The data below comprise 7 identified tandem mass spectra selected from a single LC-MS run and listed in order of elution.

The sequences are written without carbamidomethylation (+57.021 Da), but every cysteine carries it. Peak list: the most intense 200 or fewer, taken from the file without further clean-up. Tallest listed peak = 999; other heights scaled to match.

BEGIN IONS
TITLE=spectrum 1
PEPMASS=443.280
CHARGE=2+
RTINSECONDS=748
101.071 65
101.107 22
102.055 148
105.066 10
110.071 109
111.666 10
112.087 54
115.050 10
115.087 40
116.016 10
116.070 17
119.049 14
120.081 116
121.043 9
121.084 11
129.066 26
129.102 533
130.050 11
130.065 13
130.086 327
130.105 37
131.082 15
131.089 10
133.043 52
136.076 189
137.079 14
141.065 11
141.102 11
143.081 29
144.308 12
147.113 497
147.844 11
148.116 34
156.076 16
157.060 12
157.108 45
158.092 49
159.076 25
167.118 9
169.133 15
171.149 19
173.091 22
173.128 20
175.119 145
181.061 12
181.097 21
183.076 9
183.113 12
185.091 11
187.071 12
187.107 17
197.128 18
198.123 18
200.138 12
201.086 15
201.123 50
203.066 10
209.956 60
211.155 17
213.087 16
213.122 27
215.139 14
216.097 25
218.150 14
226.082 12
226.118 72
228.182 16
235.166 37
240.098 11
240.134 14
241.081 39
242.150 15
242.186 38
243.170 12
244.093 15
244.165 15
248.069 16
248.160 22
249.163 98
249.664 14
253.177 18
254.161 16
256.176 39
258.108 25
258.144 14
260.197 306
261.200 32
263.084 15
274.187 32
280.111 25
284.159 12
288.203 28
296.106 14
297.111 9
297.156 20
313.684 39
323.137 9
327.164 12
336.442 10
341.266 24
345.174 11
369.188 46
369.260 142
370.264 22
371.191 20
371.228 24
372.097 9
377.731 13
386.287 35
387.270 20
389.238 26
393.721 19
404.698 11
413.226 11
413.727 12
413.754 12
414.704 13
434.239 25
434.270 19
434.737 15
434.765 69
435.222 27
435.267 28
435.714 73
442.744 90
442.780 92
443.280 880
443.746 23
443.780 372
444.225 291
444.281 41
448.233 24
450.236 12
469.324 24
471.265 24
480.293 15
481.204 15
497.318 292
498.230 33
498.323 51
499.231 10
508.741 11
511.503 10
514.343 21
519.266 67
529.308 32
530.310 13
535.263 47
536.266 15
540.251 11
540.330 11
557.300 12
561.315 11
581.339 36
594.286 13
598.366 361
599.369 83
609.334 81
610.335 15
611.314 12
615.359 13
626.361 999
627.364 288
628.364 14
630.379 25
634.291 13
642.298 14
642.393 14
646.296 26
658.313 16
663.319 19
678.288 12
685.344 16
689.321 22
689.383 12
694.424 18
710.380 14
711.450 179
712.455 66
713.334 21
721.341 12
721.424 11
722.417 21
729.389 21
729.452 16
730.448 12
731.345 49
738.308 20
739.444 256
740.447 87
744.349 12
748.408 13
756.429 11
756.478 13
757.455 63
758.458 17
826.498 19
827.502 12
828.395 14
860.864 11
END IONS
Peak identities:
101.071: immonium Q
101.107: immonium K
102.055: immonium E
112.087: immonium R-NH3
129.102: y1-H2O+
130.086: y1-NH3+
131.089: y1-NH3+ 13C
147.113: y1+
148.116: y1+ 13C
228.182: a2+
240.098: internal-QE-H2O
242.150: internal-IQ
242.186: y2-H2O+
243.170: y2-NH3+
249.163: b4++
249.664: b4++ 13C
256.176: b2+
258.108: internal-QE
260.197: y2+
261.200: y2+ 13C
313.684: b5++
341.266: a3+
369.260: b3+
370.264: b3+ 13C
371.191: internal-IQE
371.228: y3-H2O+
389.238: y3+
434.270: prec-H2O++
434.765: prec-NH3++
435.267: prec-NH3++ 13C
443.280: prec++
443.780: prec++ 13C
444.281: prec++ 13C2
469.324: a4+
480.293: b4-NH3+
497.318: b4+
498.323: b4+ 13C
598.366: a5+
599.369: a5+ 13C
609.334: b5-NH3+
610.335: b5-NH3+ 13C
626.361: b5+
627.364: b5+ 13C
628.364: b5+ 13C2
630.379: y5+
711.450: a6+
712.455: a6+ 13C
722.417: b6-NH3+
729.452: y6+
739.444: b6+
740.447: b6+ 13C
Putative IDs:
1. RVIQELK (0.99)
Calculated mass: 884.5444 Da
Another precursor seems to contribute: RPDWSAR [z=2] - y1+ 175.119, b2+ 254.161, b3+ 369.188, y4+ 519.266, y5+ 634.291, b5+ 642.298, b6+ 713.334, y6+ 731.345

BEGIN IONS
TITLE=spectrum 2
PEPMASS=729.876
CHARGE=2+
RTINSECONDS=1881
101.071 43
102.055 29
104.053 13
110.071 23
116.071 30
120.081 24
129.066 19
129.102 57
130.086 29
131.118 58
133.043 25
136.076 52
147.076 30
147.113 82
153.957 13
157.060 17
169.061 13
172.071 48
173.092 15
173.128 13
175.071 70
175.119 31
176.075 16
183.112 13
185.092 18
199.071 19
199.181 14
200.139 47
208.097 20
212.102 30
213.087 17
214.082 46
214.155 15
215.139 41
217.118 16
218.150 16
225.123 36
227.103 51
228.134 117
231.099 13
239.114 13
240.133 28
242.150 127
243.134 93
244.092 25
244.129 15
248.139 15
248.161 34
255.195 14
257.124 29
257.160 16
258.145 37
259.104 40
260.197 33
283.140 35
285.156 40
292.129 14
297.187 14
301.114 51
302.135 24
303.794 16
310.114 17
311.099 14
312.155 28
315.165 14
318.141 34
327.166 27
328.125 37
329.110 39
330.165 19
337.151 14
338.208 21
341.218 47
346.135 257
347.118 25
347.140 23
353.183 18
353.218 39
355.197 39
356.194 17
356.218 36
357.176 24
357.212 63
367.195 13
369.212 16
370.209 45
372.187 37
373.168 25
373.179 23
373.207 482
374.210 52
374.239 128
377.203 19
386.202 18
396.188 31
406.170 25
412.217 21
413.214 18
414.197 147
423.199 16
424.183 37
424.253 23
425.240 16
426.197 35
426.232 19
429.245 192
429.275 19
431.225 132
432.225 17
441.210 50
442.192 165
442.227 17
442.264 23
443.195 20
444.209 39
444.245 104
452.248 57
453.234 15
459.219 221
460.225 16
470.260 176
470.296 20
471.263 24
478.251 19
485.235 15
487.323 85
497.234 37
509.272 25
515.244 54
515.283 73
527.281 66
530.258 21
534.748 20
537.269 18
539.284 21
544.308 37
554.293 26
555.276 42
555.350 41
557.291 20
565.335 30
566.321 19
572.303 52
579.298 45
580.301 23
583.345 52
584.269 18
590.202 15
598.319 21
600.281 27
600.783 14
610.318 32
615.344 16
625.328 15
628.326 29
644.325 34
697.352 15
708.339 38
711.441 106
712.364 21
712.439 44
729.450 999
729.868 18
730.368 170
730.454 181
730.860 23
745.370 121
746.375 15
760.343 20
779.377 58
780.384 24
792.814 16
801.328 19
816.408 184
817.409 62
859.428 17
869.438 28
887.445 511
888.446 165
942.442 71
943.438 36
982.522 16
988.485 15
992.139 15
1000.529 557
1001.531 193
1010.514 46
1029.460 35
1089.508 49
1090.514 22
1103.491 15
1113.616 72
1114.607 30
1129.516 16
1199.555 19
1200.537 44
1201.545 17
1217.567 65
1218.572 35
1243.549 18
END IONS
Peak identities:
102.055: immonium E
129.102: y1-H2O+
130.086: y1-NH3+
147.076: a2+
147.113: y1+
157.060: b2-H2O+
172.071: internal-GN
173.092: internal-AT
175.071: b2+
176.075: b2+ 13C
200.139: internal-NI-CO
213.087: internal-TE-H2O
214.082: b3-H2O+
227.103: internal-PE
228.134: internal-NI
231.099: internal-TE
240.133: internal-AAP
244.129: internal-AAT
258.145: y2-H2O+
259.104: internal-SGN
285.156: internal-GNI
302.135: internal-ATE
318.141: a4+
328.125: b4-H2O+
329.110: b4-NH3+
341.218: internal-NII
346.135: b4+
347.140: b4+ 13C
355.197: y3-H2O+
357.212: internal-IAAT
372.187: internal-SGNI
373.168: internal-AATE
373.207: y3+
374.210: y3+ 13C
426.232: y4-H2O+
431.225: a5+
432.225: a5+ 13C
441.210: b5-H2O+
442.192: b5-NH3+
443.195: b5-NH3+ 13C
444.245: y4+
459.219: b5+
460.225: b5+ 13C
515.283: y5+
544.308: a6+
554.293: b6-H2O+
555.276: b6-NH3+
572.303: b6+
625.328: b7-H2O+
644.325: y6+
697.352: b8-NH3+
745.370: y7+
746.375: y7+ 13C
816.408: y8+
817.409: y8+ 13C
869.438: y9-H2O+
887.445: y9+
888.446: y9+ 13C
982.522: y10-H2O+
1000.529: y10+
1001.531: y10+ 13C
1113.616: y11+
Putative IDs:
1. SSGNIIAATEAAPEK (0.99)
Calculated mass: 1457.7362 Da

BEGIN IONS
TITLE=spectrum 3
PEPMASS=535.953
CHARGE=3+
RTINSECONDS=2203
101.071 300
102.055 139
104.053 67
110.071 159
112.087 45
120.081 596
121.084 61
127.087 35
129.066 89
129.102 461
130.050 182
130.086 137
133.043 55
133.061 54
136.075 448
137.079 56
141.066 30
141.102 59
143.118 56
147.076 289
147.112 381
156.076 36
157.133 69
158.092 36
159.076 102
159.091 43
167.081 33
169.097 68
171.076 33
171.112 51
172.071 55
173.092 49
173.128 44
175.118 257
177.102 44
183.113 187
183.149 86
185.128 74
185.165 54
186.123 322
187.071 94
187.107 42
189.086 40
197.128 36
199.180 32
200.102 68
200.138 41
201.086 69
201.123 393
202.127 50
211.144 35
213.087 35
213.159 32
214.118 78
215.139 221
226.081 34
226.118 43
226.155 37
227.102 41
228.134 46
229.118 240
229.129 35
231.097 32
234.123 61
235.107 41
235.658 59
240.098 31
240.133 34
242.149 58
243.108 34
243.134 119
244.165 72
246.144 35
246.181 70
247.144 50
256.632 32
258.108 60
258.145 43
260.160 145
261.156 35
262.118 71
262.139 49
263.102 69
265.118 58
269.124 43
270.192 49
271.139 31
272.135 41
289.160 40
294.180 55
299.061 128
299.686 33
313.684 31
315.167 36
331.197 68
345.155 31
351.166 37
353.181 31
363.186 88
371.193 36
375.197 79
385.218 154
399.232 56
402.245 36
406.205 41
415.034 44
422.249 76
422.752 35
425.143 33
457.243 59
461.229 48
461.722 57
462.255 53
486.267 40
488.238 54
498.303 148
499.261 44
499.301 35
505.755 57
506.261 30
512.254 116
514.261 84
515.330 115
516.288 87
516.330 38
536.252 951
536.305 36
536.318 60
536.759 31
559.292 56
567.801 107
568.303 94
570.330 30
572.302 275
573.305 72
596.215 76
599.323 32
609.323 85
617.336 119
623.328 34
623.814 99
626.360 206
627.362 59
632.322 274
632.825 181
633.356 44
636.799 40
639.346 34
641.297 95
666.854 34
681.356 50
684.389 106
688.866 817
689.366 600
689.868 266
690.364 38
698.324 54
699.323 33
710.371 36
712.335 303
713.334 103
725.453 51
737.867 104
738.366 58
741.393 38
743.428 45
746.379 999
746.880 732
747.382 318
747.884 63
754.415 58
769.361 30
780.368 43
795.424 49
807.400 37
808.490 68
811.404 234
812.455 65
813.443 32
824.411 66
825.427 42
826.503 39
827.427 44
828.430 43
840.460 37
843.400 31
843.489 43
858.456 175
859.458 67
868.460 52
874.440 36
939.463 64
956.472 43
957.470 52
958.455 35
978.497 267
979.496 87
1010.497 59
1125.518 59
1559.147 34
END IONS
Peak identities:
120.081: immonium F
121.084: immonium F 13C
129.102: y1-H2O+
130.086: y1-NH3+
141.066: b2-H2O+
147.112: y1+
159.076: b2+
173.092: y3-H2O++
240.133: b3-H2O+
258.145: b3+
262.139: y2+
363.186: y3+
462.255: y4+
572.302: b6+
573.305: b6+ 13C
609.323: y5+
710.371: y6+
824.411: y7+
Putative IDs:
1. ASVKDAPLNTFVTDK (0.90)
Calculated mass: 1604.8410 Da

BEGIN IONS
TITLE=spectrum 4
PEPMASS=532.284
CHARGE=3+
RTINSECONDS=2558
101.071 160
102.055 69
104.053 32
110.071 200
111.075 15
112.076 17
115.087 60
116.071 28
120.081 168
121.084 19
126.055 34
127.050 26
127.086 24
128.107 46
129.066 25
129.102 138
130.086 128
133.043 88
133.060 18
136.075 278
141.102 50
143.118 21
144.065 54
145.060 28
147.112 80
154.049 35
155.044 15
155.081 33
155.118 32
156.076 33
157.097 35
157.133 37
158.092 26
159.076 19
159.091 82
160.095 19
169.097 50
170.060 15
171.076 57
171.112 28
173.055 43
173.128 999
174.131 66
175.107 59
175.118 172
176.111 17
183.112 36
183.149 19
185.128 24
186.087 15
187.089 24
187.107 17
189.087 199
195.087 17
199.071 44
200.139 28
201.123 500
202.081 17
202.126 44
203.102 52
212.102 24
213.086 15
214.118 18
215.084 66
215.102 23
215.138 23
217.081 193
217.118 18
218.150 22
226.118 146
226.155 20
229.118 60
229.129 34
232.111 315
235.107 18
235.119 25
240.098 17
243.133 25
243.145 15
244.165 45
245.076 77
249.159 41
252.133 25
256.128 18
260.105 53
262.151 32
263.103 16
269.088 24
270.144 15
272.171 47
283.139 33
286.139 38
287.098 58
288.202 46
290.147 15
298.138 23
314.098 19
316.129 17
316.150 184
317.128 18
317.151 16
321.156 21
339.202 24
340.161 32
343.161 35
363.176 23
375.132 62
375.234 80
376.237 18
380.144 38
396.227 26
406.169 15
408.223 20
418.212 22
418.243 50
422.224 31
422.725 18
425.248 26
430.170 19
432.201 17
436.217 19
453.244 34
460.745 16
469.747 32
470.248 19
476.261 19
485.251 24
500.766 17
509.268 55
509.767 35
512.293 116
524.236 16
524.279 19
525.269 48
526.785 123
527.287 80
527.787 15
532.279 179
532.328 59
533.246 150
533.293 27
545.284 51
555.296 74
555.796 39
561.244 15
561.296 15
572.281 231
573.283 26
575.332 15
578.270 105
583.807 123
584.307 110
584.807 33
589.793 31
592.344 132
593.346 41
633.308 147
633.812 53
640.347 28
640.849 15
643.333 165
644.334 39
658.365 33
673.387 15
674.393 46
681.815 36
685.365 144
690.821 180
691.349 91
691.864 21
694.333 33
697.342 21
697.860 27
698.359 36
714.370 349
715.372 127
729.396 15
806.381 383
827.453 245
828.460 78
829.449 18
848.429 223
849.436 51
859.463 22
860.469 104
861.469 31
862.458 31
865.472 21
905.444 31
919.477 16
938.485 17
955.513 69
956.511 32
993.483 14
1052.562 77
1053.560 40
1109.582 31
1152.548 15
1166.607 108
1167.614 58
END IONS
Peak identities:
101.071: immonium Q
104.053: immonium M
110.071: immonium H
111.075: immonium H 13C
158.092: y1-NH3+
173.128: a2+
174.131: a2+ 13C
175.118: y1+
183.112: b2-H2O+
201.123: b2+
202.126: b2+ 13C
212.102: internal-GGP
283.139: internal-GPQ
286.139: internal-DIG
288.202: y2+
298.138: b3-H2O+
316.150: b3+
317.151: b3+ 13C
339.202: internal-PQL
340.161: internal-GGPQ
343.161: internal-DIGG
375.234: y3+
376.237: y3+ 13C
469.747: y8-NH3++
470.248: y8-NH3++ 13C
512.293: y4+
525.269: b6-H2O+
526.785: y9++
527.287: y9++ 13C
527.787: y9++ 13C2
532.279: prec+++
555.296: y10++
555.796: y10++ 13C
583.807: y11++
584.307: y11++ 13C
584.807: y11++ 13C2
640.347: y12++
640.849: y12++ 13C
643.333: y5+
644.334: y5+ 13C
697.342: y6-NH3+
697.860: y13++
698.359: y13++ 13C
714.370: y6+
715.372: y6+ 13C
827.453: y7+
828.460: y7+ 13C
938.485: y8-NH3+
955.513: y8+
956.511: y8+ 13C
1052.562: y9+
1053.560: y9+ 13C
1109.582: y10+
1166.607: y11+
1167.614: y11+ 13C
Putative IDs:
1. TVDIGGPQLAMHSIR (0.99)
Calculated mass: 1593.8297 Da

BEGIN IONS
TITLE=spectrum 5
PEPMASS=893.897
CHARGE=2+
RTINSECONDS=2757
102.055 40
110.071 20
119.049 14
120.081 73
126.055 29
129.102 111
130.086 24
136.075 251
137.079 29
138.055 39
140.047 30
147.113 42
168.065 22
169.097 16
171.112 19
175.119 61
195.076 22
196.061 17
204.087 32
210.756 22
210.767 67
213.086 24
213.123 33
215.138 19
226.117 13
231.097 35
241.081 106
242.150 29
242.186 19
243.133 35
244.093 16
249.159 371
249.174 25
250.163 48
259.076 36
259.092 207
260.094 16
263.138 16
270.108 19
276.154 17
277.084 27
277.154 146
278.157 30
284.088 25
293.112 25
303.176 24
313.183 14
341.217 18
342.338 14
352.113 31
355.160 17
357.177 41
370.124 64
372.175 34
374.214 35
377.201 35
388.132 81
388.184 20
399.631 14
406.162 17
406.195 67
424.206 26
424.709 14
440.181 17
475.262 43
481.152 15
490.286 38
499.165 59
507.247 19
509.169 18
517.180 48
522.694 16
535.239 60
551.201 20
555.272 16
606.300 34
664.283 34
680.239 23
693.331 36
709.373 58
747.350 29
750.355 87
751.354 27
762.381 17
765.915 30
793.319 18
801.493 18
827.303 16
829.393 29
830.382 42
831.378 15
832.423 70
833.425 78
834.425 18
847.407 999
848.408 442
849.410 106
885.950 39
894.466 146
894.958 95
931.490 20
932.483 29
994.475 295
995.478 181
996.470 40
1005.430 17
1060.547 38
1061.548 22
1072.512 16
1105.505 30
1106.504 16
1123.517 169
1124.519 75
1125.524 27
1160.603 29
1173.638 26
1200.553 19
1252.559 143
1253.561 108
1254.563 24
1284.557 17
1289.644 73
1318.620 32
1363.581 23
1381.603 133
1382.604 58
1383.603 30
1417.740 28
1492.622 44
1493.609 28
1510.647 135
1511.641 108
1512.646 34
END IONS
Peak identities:
102.055: immonium E
120.081: immonium F
136.075: immonium Y
137.079: immonium Y 13C
175.119: y1+
215.138: internal-IE-CO
231.097: internal-EE-CO
241.081: internal-EE-H2O
243.133: internal-IE
249.159: a2+
250.163: a2+ 13C
259.092: internal-EE
260.094: internal-EE 13C
277.154: b2+
278.157: b2+ 13C
303.176: y2+
370.124: internal-EEE-H2O
372.175: internal-IEE
374.214: y3+
388.132: internal-EEE
388.184: b3-H2O+
406.162: internal-EEF
406.195: b3+
424.206: y8++
424.709: y8++ 13C
475.262: y4+
507.247: a4+
517.180: internal-EEEE
535.239: b4+
606.300: y5+
664.283: b5+
693.331: y6+
750.355: y7+
751.354: y7+ 13C
793.319: b6+
829.393: y8-H2O+
830.382: y8-NH3+
831.378: y8-NH3+ 13C
847.407: y8+
848.408: y8+ 13C
849.410: y8+ 13C2
994.475: y9+
995.478: y9+ 13C
1105.505: y10-H2O+
1106.504: y10-H2O+ 13C
1123.517: y10+
1124.519: y10+ 13C
1125.524: y10+ 13C2
1252.559: y11+
1253.561: y11+ 13C
1254.563: y11+ 13C2
1363.581: y12-H2O+
1381.603: y12+
1382.604: y12+ 13C
1383.603: y12+ 13C2
1492.622: y13-H2O+
1510.647: y13+
1511.641: y13+ 13C
1512.646: y13+ 13C2
Putative IDs:
1. YIEEEEFPGSMTAQR (0.99)
Calculated mass: 1785.7880 Da

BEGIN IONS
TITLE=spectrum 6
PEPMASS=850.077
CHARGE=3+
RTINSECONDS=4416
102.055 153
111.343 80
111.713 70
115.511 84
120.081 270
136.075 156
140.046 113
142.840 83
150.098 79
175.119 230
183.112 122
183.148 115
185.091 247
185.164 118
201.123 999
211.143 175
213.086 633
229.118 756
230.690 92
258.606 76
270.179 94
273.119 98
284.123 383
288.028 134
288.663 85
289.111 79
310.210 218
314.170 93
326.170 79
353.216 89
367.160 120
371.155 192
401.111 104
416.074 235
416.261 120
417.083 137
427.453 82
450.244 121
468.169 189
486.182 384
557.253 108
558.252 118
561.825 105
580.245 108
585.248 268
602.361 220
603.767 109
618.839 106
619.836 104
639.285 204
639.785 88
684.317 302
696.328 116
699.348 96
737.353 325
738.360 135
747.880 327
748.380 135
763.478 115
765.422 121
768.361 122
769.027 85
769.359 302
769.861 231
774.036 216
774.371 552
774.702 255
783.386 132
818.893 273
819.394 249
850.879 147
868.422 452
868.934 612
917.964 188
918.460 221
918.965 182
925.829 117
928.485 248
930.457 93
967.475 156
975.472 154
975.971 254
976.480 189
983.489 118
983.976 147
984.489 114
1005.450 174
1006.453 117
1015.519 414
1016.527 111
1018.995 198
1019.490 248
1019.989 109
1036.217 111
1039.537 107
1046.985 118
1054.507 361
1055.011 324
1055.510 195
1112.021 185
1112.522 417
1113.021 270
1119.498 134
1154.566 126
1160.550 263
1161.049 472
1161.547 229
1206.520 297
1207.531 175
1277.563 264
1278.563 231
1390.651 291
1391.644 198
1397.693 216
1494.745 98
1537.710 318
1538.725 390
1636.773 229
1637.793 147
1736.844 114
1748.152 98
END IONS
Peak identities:
102.055: immonium E
120.081: immonium F
175.119: y1+
201.123: a2+
229.118: b2+
273.119: internal-ASN
284.123: internal-PDA
314.170: internal-DVV
326.170: b3+
371.155: internal-PDAS
450.244: y3+
486.182: internal-PDASD
585.248: internal-PDASDV
603.767: y10++
639.285: y11++
639.785: y11++ 13C
737.353: y6+
738.360: y6+ 13C
769.359: y13++
769.861: y13++ 13C
774.036: y21+++
774.371: y21+++ 13C
774.702: y21+++ 13C2
818.893: y14++
819.394: y14++ 13C
868.422: y15++
917.964: y16++
918.460: y16++ 13C
918.965: y16++ 13C2
975.472: y17++
975.971: y17++ 13C
976.480: y17++ 13C2
1005.450: y8+
1006.453: y8+ 13C
1018.995: y18++
1019.490: y18++ 13C
1019.989: y18++ 13C2
1054.507: y19++
1055.011: y19++ 13C
1055.510: y19++ 13C2
1112.021: y20++
1112.522: y20++ 13C
1113.021: y20++ 13C2
1119.498: y9+
1160.550: y21++
1161.049: y21++ 13C
1161.547: y21++ 13C2
1206.520: y10+
1207.531: y10+ 13C
1277.563: y11+
1278.563: y11+ 13C
1390.651: y12+
1391.644: y12+ 13C
1537.710: y13+
1538.725: y13+ 13C
1636.773: y14+
Putative IDs:
1. VEPDASDVVVFLASNHMGTEFQR (0.99)
Calculated mass: 2547.2064 Da

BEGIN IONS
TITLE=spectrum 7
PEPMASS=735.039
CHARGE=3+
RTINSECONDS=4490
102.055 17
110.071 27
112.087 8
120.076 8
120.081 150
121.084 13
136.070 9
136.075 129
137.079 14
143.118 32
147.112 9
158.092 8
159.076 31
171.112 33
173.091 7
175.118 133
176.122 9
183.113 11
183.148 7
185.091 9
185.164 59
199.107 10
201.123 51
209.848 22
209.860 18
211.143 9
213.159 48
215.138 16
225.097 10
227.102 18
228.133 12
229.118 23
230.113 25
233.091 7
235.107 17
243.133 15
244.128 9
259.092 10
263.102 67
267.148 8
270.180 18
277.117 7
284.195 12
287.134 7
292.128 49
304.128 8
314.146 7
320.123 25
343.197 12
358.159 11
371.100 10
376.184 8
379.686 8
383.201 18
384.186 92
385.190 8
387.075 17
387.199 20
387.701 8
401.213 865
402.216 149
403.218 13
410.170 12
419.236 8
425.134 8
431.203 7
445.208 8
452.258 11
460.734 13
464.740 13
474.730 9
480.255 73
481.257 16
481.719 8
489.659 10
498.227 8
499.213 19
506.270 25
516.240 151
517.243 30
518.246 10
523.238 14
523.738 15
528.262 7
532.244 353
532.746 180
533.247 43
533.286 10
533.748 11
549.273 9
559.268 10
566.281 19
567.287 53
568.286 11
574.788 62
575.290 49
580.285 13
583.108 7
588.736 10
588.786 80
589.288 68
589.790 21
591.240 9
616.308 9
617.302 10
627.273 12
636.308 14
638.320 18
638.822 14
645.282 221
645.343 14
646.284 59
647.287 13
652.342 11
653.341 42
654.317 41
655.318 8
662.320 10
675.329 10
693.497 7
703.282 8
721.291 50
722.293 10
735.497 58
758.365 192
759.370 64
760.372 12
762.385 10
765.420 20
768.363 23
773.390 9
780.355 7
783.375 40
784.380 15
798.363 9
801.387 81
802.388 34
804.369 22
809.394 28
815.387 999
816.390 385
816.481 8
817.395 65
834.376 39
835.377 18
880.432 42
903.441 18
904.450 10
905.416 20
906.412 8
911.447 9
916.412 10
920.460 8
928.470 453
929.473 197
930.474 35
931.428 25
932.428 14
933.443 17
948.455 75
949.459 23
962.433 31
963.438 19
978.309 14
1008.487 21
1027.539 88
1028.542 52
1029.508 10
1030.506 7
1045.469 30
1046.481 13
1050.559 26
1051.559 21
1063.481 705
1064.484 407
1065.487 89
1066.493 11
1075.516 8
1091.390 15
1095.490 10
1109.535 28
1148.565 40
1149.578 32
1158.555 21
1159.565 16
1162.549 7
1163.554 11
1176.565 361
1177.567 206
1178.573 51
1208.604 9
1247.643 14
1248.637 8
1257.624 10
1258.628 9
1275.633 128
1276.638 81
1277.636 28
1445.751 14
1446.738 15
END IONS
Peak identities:
102.055: immonium E
110.071: immonium H
112.087: immonium R-NH3
120.081: immonium F
121.084: immonium F 13C
143.118: internal-LG-CO
158.092: y1-NH3+
159.076: b2+
171.112: internal-LG
175.118: y1+
176.122: y1+ 13C
185.164: internal-IV-CO
199.107: internal-PE-CO
201.123: internal-DI-CO
213.159: internal-IV
215.138: internal-IE-CO
225.097: internal-HS
227.102: internal-PE
229.118: internal-DI
230.113: b3+
235.107: internal-SF
243.133: internal-IE
263.102: internal-FD
270.180: internal-VLG
284.195: internal-LGI
287.134: y2-NH3+
343.197: b4+
358.159: internal-IED
376.184: internal-FDI
379.686: y6++
383.201: y3-H2O+
384.186: y3-NH3+
385.190: y3-NH3+ 13C
401.213: y3+
402.216: y3+ 13C
403.218: y3+ 13C2
410.170: internal-FFD
452.258: a5+
464.740: y8++
474.730: b9++
480.255: b5+
481.257: b5+ 13C
498.227: y4-H2O+
499.213: y4-NH3+
516.240: y4+
517.243: y4+ 13C
518.246: y4+ 13C2
523.238: b10-H2O++
523.738: b10-H2O++ 13C
532.244: b10++
532.746: b10++ 13C
533.247: b10++ 13C2
533.748: b10++ 13C3
549.273: b6-H2O+
567.287: b6+
568.286: b6+ 13C
588.786: b11++
589.288: b11++ 13C
589.790: b11++ 13C2
627.273: y5-H2O+
636.308: b7-H2O+
638.320: b12++
638.822: b12++ 13C
645.282: y5+
646.284: y5+ 13C
647.287: y5+ 13C2
654.317: b7+
655.318: b7+ 13C
758.365: y6+
759.370: y6+ 13C
760.372: y6+ 13C2
773.390: a8+
783.375: b8-H2O+
784.380: b8-H2O+ 13C
798.363: y7-NH3+
801.387: b8+
802.388: b8+ 13C
815.387: y7+
816.390: y7+ 13C
817.395: y7+ 13C2
911.447: y8-NH3+
920.460: a9+
928.470: y8+
929.473: y8+ 13C
930.474: y8+ 13C2
948.455: b9+
949.459: b9+ 13C
1027.539: y9+
1028.542: y9+ 13C
1045.469: b10-H2O+
1046.481: b10-H2O+ 13C
1063.481: b10+
1064.484: b10+ 13C
1065.487: b10+ 13C2
1066.493: b10+ 13C3
1148.565: a11+
1149.578: a11+ 13C
1158.555: b11-H2O+
1159.565: b11-H2O+ 13C
1176.565: b11+
1177.567: b11+ 13C
1178.573: b11+ 13C2
1247.643: a12+
1248.637: a12+ 13C
1257.624: b12-H2O+
1258.628: b12-H2O+ 13C
1275.633: b12+
1276.638: b12+ 13C
1277.636: b12+ 13C2
Putative IDs:
1. TGAIHSSFFDIVLGIEDPER (0.99)
Calculated mass: 2202.0957 Da

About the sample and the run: This one is from Actinia fragacea. Sample details: extract: SDT buffer protein extract, trypsin digest. Proteolytic enzyme: trypsin. The instrument used was Q Exactive HF.